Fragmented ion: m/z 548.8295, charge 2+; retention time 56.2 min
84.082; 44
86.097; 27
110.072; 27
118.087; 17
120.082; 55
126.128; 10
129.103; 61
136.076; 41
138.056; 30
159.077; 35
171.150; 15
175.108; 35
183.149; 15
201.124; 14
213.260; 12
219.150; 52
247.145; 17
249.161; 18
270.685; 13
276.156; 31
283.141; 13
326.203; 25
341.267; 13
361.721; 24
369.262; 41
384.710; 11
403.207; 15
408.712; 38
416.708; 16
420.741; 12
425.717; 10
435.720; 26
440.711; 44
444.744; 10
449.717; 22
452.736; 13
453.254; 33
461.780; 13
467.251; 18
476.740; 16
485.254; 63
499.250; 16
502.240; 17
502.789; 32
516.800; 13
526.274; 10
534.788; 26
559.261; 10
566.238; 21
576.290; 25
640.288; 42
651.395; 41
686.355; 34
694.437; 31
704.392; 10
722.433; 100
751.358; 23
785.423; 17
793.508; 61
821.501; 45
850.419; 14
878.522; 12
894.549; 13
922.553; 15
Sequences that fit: {"RVLPGQAVTGV": "99%"}
Modifications: none | Molecular formula: C48H85N15O14 | Calculated mass: 1095.6400 Da | Precursor mass error: +4.0 ppm | Backbone bonds with an ion: 6 of 10 | Species: Homo sapiens | Precursor neutral mass: 1095.644 Da
Fragment annotation: {"imm L/I": 86.10, "y1": 118.09, "y2": 175.11, "y3": 276.16, "int PGQ": 283.14, "b6++": 326.20, "a3": 341.27, "b7++": 361.72, "b3": 369.26, "b9++": 461.78, "b6": 651.40, "a7": 694.44, "b7": 722.43, "a8": 793.51, "b8": 821.50, "b9": 922.55}

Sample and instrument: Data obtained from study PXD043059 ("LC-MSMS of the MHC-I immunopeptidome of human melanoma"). Derived from Homo sapiens. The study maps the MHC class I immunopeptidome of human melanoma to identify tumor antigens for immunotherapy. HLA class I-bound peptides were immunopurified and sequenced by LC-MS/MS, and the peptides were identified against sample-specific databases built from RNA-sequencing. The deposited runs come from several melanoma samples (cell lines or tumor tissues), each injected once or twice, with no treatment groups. Conditions of this sample: extract: MHC class I immunoprecipitated peptides. The analysis was done without digesting the sample with a protease. Data acquired on orbitrap.